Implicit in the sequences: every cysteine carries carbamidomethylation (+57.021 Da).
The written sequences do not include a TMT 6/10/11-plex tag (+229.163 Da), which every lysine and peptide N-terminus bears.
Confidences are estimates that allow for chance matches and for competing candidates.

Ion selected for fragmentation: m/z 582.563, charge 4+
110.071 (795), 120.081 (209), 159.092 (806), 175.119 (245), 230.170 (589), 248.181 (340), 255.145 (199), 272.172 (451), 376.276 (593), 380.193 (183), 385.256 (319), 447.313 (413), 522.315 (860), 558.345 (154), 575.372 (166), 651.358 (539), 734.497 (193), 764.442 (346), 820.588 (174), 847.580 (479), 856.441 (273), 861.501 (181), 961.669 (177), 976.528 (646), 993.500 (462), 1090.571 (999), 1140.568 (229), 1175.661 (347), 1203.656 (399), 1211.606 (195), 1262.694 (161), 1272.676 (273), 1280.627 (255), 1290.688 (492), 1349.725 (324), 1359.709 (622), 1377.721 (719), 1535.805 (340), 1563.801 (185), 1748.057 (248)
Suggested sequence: NCKDNLSSWLEHLPR
How sure: 0.99
Modifications: only the fixed ones | Chemical formula: C96[13C]8H165N27[15N]2O29S | Matched intensity: 71% | Cleavages seen: 12 of 14 | Protein: Envoplakin (EVPL, Q92817) | Organism: Homo sapiens | Precursor neutral mass: 2326.223 Da | Order not fixed by the main ion series: N1-K3
Ion assignments: {"Imm-H": 110.071, "Imm-W": 159.092, "y1": 175.119, "intact tag": 230.170, "y2-NH3": 255.145, "y2": 272.172, "int. LEH": 380.193, "y3": 385.256, "y4": 522.315, "y5": 651.358, "y6": 764.442, "b3": 861.501, "b4": 976.528, "b5": 1090.571, "a6": 1175.661, "b6": 1203.656, "a7": 1262.694, "b7-H2O": 1272.676, "b7": 1290.688, "a8": 1349.725, "b8-H2O": 1359.709, "b8": 1377.721, "a9": 1535.805, "b9": 1563.801}

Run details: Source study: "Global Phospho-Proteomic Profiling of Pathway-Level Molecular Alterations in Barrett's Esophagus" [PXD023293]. Species of origin: Homo sapiens. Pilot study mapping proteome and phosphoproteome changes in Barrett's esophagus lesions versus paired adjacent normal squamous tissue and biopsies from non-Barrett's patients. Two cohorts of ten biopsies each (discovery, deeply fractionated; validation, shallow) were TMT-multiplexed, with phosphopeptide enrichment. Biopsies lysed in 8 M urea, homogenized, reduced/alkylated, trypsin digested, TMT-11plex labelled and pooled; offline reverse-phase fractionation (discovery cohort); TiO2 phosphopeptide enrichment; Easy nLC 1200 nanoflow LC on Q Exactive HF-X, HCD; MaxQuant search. The proteins underwent trypsin digestion. Instrument: Q Exactive HF-X. Where isotope peaks gave a fragment's charge, it was converted to its singly charged m/z.